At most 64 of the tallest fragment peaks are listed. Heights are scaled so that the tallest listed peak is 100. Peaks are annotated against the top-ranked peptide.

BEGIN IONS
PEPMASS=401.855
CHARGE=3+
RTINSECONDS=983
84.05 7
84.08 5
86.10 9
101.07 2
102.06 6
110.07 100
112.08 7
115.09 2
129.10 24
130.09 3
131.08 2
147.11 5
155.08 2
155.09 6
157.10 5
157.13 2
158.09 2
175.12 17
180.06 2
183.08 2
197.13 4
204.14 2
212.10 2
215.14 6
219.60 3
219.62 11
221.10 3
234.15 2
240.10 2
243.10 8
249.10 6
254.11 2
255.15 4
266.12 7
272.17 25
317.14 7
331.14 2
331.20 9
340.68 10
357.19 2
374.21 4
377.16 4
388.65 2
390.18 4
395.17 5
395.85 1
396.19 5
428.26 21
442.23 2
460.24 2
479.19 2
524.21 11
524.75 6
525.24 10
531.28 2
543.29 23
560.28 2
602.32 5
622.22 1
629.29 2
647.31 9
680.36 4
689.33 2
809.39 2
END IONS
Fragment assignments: y1 = 175.12, y2 = 272.17, y3 = 428.26, y4 = 543.29, y5(2+) = 340.68, y6 = 809.39, b2 = 266.12, b3 = 395.17, b4 = 524.21, b5(2+) = 331.14, b6(2+) = 388.65, y1-17 = 158.09, y2-17 = 255.15, y6-18(2+) = 396.19, y8-18(2+) = 524.75, y8-17(2+) = 525.24, b2-17 = 249.10, b3-18 = 377.16, p-18(3+) = 395.85, imm. E-18 = 84.05, imm. Q = 101.07, imm. E = 102.06, imm. H = 110.07
Shortlist:
1. HQEEHDK[Formyl]PR [0.90]
Modifications: formylation on K7
Formula: C49H74N18O18
Backbone bonds with an ion: 7 of 8
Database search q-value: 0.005
From protein: Levy, isoform A (levy, Q9W1N3)
Residues: 61-69
Species: Drosophila melanogaster
Order not fixed by the main ion series: H1-Q2

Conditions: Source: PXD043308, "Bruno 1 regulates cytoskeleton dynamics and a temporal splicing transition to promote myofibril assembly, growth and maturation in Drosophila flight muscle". Sample: Drosophila melanogaster. Dissected flight muscle (30 flies per sample) processed with iST kit (trypsin); peptides separated on 25 cm C18 nanoLC column, 100 min gradient; Q Exactive HF, data-dependent top-10 acquisition, label-free. Protease for the digest: trypsin. The fragmentation method was HCD, and the measurements were made on Q Exactive HF.